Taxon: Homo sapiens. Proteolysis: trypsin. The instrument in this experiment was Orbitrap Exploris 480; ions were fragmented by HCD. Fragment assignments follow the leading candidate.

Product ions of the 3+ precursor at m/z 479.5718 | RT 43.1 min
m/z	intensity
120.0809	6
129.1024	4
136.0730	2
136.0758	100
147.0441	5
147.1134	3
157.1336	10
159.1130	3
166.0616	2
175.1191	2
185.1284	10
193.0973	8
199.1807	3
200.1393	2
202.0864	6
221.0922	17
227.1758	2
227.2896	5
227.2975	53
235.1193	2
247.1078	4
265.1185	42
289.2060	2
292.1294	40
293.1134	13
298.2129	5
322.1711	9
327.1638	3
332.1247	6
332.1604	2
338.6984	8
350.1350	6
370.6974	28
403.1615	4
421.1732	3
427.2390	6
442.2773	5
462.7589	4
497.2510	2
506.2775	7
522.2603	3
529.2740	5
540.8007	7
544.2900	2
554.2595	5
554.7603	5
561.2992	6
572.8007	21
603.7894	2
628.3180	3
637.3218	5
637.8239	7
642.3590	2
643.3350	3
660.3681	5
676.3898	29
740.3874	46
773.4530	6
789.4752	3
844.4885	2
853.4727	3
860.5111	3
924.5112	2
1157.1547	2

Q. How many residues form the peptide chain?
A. Number of residues: 12.

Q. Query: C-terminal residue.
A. R, arginine.

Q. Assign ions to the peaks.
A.
m/z 175.1191: y1 +R
m/z 506.2775: y4 +AIM[+15.9949]
m/z 643.3350: y5 +H
m/z 322.1711: y5 2+
m/z 740.3874: y6 +P
m/z 370.6974: y6 2+
m/z 853.4727: y7 +L
m/z 427.2390: y7 2+
m/z 924.5112: y8 +A
m/z 462.7589: y8 2+
m/z 544.2900: y9 2+ +Y
m/z 572.8007: y10 2+ +G
m/z 637.3218: y11 2+ +E
m/z 293.1134: b2 +YE
m/z 350.1350: b3 +G
m/z 442.2773: y4-CH4SO
m/z 676.3898: y6-CH4SO
m/z 338.6984: y6-CH4SO 2+
m/z 789.4752: y7-CH4SO
m/z 860.5111: y8-CH4SO
m/z 540.8007: y10-CH4SO 2+
m/z 628.3180: y11-H2O 2+
m/z 332.1247: b3-H2O
m/z 265.1185: a2
m/z 157.1336: int AL-CO
m/z 185.1284: int AL
m/z 193.0973: int GY-CO
m/z 221.0922: int GY
m/z 235.1193: int PH
m/z 292.1294: int GYA
m/z 421.1732: int EGYA
m/z 136.0758: imm Y
m/z 637.8239: y11 2+ isotope

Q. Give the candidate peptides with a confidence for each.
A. YEGYALPHAIM[+15.9949]R
Assignment confidence: firm, 99%